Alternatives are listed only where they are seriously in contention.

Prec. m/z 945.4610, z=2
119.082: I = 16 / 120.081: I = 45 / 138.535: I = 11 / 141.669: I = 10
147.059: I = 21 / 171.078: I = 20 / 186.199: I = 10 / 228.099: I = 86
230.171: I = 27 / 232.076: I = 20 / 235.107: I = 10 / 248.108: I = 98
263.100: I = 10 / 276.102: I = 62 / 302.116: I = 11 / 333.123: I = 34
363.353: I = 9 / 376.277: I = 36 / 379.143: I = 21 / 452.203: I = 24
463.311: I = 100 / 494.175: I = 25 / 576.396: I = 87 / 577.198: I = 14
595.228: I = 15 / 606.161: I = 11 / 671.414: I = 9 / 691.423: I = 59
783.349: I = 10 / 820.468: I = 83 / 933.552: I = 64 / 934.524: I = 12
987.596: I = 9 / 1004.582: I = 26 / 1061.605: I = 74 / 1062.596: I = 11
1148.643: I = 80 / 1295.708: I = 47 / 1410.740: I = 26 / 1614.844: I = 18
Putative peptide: TC(+71.04)GFDFSGALEDISK(+229.16) (prob. 99%)
Theoretical neutral mass: 1888.9080 Da | Share of listed intensity explained: 76% | Bonds covered: 13 of 14 | From protein: Aspartate aminotransferase, mitochondrial (Got2, P05202) | Protein positions: 186-200 | Precursor neutral mass: 1888.907 Da
Assigned peaks: 120.081 [immonium F], 230.171 [cleaved tag], 232.076 [C(+71.04)G internal], 235.107 [FS internal], 248.108 [a(2)], 276.102 [b(2)], 333.123 [b(3)], 376.277 [y(1)], 463.311 [y(2)], 494.175 [C(+71.04)GFD internal], 576.396 [y(3)], 595.228 [b(5)], 691.423 [y(4)], 820.468 [y(5)], 933.552 [y(6)], 1004.582 [y(7)], 1061.605 [y(8)], 1148.643 [y(9)], 1295.708 [y(10)], 1410.740 [y(11)], 1614.844 [y(13)]

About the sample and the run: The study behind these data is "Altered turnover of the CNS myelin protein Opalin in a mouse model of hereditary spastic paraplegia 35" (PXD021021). The sample derives from Mus musculus. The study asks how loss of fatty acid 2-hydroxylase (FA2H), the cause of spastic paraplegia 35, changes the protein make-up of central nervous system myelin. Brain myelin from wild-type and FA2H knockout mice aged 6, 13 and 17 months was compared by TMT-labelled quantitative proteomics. Proteins were cut into peptides with trypsin. The instrument in this experiment was LTQ Orbitrap Velos. Where isotope peaks gave a fragment's charge, it was converted to its singly charged m/z.